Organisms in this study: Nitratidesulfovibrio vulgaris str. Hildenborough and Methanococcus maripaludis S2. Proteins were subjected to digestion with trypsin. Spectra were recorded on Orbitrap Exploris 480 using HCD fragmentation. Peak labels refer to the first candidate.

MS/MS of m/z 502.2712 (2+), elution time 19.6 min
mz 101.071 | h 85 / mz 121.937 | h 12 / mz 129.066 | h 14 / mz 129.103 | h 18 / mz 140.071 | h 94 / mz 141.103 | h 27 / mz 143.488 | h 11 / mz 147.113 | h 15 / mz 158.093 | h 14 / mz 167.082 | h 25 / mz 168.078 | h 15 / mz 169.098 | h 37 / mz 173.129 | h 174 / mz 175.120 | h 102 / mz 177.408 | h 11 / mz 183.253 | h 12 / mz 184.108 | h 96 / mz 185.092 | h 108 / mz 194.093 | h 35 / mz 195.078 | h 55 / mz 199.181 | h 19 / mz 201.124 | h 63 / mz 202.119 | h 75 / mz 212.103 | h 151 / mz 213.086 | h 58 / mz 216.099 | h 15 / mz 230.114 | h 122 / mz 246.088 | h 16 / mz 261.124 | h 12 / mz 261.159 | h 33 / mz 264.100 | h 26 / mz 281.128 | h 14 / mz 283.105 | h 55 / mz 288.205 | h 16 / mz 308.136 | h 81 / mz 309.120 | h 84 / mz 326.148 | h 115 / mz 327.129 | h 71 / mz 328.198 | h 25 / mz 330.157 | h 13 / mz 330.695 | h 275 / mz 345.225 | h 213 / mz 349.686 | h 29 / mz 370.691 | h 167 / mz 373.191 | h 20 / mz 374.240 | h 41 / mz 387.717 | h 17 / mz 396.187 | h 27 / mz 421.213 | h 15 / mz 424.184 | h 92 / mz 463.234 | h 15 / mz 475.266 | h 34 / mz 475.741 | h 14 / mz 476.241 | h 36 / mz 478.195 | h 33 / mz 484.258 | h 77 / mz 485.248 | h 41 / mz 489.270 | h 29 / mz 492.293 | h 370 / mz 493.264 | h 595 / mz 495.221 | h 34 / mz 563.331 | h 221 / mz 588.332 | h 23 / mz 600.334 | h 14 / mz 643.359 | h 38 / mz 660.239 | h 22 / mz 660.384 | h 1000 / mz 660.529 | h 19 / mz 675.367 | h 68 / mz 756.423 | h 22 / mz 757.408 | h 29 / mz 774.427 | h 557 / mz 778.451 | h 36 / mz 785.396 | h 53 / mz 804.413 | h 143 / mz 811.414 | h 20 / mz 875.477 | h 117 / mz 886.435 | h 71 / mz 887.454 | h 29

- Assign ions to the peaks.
  175.12  y1+
288.21  y2+
345.23  y3+
492.29  y4+
563.33  y5+
660.38  y6+
330.70  y6++
774.43  y7+
387.72  y7++
875.48  y8+
230.11  b2+
158.09  y1-NH3+
328.20  y3-NH3+
475.27  y4-NH3+
643.36  y6-NH3+
212.10  b2-H2O+
213.09  b2-NH3+
326.15  b3-H2O+
327.13  b3-NH3+
424.18  b4-NH3+
495.22  b5-NH3+
811.41  b8-H2O+
101.07  a1+
202.12  a2+
493.26  p-H2O++
141.10  int(PA-CO)
169.10  int(PA)
216.10  int(TN)
373.19  int(PAFG)

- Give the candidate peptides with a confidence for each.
  QTNPAFGIR, very strong, 99%

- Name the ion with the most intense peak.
  The signal at m/z 660.384 corresponds to y6+, namely the last 6 residues (PAFGIR), charge 1+.

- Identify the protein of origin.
  Large ribosomal subunit protein uL5 (rpl5, Q6LXE0, Methanococcus maripaludis), residues 55 to 63.

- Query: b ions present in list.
  b2.